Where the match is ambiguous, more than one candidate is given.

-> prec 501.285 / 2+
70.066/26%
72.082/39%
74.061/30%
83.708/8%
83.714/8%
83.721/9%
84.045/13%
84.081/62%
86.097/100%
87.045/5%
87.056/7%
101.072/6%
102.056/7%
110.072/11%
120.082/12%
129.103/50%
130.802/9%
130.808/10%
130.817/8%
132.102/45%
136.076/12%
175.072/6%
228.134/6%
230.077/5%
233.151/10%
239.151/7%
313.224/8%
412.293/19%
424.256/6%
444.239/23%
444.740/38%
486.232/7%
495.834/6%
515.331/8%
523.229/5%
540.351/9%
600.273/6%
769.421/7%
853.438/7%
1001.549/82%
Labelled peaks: 86.097 is imm(L/I); 84.081 is imm(K-NH3); 132.102 is y1; 72.082 is imm(V); 74.061 is imm(T); 412.293 is b4; 84.045 is imm(Q-NH3); 233.151 is y2; 540.351 is b5; 313.224 is b3; 769.421 is b7; 853.438 is b8-NH3; 87.056 is imm(N); 101.072 is imm(Q)
Candidate: KALVQNDTL (0.99)
PTMs: none | Chemical formula: C43H76N12O15 | Theoretical neutral mass: 1000.5553 Da | Matched intensity: 49% | Cleavages seen: 5 of 8 | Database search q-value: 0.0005 | Source protein: Histone H1.10 (H1-10, Q92522) | Protein positions: 94-102 | Observed mass: 1000.555 Da | Residues the ladder does not order: K1-L3, N6-D7

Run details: The origin of the sample is Homo sapiens. Recorded for this sample: material: leukemic blasts; clinical group: acute myeloid leukemia; extract: MHC class I peptides. Was there a digestion step? No, the peptides were measured without protease treatment. Tandem mass spectra were obtained on Q Exactive HF.